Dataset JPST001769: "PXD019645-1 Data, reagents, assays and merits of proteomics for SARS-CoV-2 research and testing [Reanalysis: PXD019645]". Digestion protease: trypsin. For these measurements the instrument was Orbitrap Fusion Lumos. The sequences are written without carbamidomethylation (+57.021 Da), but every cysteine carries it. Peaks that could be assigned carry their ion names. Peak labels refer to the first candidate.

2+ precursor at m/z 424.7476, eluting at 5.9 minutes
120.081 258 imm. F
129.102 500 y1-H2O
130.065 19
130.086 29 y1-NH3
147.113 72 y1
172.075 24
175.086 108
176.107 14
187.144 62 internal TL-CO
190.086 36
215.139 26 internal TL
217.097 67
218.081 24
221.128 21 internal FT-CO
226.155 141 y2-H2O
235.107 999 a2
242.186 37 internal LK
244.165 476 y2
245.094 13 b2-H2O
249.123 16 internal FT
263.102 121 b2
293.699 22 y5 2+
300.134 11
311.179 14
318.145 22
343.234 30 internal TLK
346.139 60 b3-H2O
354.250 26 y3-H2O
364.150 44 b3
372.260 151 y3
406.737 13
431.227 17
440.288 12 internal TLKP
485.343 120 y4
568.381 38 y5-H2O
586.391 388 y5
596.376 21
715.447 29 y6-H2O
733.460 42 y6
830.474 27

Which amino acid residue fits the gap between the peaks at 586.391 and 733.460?
With a residue mass of 147.068, phenylalanine (F) matches the gap of 147.069.

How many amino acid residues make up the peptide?
Residues: 7.

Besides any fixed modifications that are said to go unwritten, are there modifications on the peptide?
No.

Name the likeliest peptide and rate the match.
DFTLKPK
Chance of being right: 0.99

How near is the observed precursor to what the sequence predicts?
Theory gives m/z 424.7475; the error is then +0.3 ppm.

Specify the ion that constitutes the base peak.
m/z 235.107 is identified as a2, representing the first 2 residues (DF), charge 1+, minus CO.